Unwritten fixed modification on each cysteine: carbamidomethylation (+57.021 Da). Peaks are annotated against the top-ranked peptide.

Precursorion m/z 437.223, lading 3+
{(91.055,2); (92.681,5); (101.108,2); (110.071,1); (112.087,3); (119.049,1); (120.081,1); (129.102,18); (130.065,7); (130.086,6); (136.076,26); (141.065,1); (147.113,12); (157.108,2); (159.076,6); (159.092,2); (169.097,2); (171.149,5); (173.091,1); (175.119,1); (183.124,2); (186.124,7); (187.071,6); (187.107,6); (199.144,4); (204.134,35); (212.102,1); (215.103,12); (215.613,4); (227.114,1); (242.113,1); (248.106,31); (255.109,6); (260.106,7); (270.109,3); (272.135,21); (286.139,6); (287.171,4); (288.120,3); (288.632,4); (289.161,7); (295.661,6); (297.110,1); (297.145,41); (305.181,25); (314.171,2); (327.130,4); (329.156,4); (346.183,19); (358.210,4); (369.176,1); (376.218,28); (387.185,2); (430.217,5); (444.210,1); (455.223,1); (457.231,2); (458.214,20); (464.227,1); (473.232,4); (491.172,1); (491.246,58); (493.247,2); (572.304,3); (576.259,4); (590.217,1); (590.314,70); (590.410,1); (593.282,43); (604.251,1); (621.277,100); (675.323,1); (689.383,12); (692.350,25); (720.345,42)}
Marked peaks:
mz,ion
147.113,y1
204.134,y2
305.181,y3
376.218,y4
491.246,y5
590.314,y6
295.661,y6^2
689.383,y7
272.135,b2
458.214,b3
621.277,b4
720.345,b5
129.102,y1-H2O
130.086,y1-NH3
186.124,y2-H2O
187.107,y2-NH3
287.171,y3-H2O
358.210,y4-H2O
473.232,y5-H2O
572.304,y6-H2O
255.109,b2-NH3
604.251,b4-NH3
430.217,a3
593.282,a4
692.350,a5
141.065,internal TG-H2O
159.076,internal TG
171.149,internal VV-CO
173.091,internal AT
187.071,internal DA
199.144,internal VV
215.103,internal VD
270.109,internal DAT-H2O
286.139,internal VDA
288.120,internal DAT
314.171,internal VVD
387.185,internal VDAT
101.108,imm K
112.087,imm R-NH3
136.076,imm Y
159.092,imm W
Plausible peptides:
* RDWYVVDATGK [99%]
Modifications: none
Explained intensity: 79%

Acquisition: Conditions of this sample: method: data-dependent acquisition. The protein sample was treated with trypsin for digestion. Ion dissociation was performed by HCD.